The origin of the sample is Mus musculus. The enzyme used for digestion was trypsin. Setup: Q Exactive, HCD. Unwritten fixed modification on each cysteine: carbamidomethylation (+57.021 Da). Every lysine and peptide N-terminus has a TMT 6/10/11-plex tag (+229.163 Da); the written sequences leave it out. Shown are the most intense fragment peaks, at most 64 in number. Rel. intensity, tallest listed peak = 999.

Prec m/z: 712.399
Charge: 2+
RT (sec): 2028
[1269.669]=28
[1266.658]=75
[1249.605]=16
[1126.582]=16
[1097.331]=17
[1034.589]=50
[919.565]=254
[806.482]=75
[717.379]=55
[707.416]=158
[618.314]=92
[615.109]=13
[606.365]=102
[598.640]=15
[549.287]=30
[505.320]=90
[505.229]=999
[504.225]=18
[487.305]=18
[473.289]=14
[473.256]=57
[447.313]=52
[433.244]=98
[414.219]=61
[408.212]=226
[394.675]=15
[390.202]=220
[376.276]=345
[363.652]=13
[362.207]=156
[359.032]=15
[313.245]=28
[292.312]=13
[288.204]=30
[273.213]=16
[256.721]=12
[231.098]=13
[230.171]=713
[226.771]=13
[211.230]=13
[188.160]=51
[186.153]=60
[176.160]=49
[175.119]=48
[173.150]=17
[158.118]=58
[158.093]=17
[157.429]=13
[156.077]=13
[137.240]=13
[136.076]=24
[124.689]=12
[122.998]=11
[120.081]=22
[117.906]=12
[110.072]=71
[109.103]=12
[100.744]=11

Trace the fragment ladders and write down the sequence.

Precursor record: m/z 712.399 | charge 2+ | neutral mass 1422.783 Da.

y ladder, starting at 19.018 for water plus a proton, read from the C-terminus:
y1 376.276: +357.258 = K(+229.16)
y2 505.320: +129.044 = E
y3 606.365: +101.045 = T
y4 707.416: +101.051 = T
y5 806.482: +99.066 = V
y6 919.565: +113.083 = L/I
y7 1034.589: +115.024 = possibly D
Last y ion to MH+: 389.20 = C(+57.02) with the terminal +229.16

b ladder (N-terminus first), start = proton (1.007):
b1 390.202: +389.195 = C(+57.02) with the terminal +229.16
b2 505.229: +115.027 = possibly D
b3 618.314: +113.085 = L/I
b4 717.379: +99.065 = V

These steps get as far as C{115.027}LVTTEK, leaving the gaps open. I and L are not distinguished.

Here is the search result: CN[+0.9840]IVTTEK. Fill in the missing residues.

Gap 115.027 -> N[+0.9840] (115.027)
The whole peptide comes to 1422.779 Da, against 1422.783 measured.

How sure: 99%
Assignments: 230.171 [tag ion] | 231.098 [int TE] | 362.207 [a1] | 376.276 [y1] | 390.202 [b1] | 487.305 [y2-H2O] | 505.229 [b2] | 505.320 [y2] | 606.365 [y3] | 618.314 [b3] | 707.416 [y4] | 717.379 [b4] | 806.482 [y5] | 919.565 [y6] | 1034.589 [y7]